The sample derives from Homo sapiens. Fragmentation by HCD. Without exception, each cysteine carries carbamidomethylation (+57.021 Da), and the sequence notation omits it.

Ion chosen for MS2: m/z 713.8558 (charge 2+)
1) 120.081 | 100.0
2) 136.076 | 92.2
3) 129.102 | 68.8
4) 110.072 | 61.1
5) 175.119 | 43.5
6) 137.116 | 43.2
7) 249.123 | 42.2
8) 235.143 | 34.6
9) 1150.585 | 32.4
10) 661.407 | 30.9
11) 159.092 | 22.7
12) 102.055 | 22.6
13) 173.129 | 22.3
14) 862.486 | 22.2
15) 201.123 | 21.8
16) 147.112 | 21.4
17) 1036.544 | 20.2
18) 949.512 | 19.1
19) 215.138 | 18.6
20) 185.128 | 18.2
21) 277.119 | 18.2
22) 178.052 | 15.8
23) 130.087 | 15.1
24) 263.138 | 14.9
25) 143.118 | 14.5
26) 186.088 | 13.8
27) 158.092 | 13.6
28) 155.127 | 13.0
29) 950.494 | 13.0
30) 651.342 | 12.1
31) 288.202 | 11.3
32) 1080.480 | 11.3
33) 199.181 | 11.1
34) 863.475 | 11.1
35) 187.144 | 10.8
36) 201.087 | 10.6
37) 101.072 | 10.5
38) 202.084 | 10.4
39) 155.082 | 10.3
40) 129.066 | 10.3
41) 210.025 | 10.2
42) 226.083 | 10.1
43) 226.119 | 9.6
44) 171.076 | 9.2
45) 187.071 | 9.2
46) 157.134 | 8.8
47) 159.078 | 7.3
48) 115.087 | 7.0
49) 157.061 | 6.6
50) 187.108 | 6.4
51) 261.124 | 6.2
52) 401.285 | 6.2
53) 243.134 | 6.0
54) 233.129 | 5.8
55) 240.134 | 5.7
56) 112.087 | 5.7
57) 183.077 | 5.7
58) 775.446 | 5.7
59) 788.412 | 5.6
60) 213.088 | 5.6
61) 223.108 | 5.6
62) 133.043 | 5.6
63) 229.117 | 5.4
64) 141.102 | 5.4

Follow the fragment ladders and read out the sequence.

Precursor m/z 713.8558, charge 2+, neutral mass 1425.697 Da.

y ladder, starting at 19.018 for water plus a proton, read from the C-terminus:
y1 175.119: +156.101 = R
y2 288.202: +113.083 = L/I
y3 401.285: +113.083 = L/I
y5 661.407: +260.122 = a gap that fits L/I + M(+15.99), or P + Y (order open)
y6 775.446: +114.039 = N
y7 862.486: +87.040 = S
y8 949.512: +87.026 = S
y9 1036.544: +87.032 = S
y10 1150.585: +114.041 = N
Final y -> MH+: 276.12 = a gap that fits E + F (order open)

That gives [276.12]NSSSN[260.122]LLR; these steps do not settle the rest. L = Leu or Ile.

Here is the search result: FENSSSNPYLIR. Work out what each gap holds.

276.12 Da is FE, whose residues add up to 276.111.
260.122 Da is PY, whose residues add up to 260.116.
Calculated mass 1425.689 Da; observed 1425.697 Da.

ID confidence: 99%
What each peak is: 102.055 = imm(E), 112.087 = imm(R-17), 120.081 = imm(F), 136.076 = imm(Y), 158.092 = y1-17, 175.119 = y1, 249.123 = a2, 277.119 = b2, 288.202 = y2, 401.285 = y3, 661.407 = y5, 775.446 = y6, 862.486 = y7, 949.512 = y8, 1036.544 = y9, 1150.585 = y10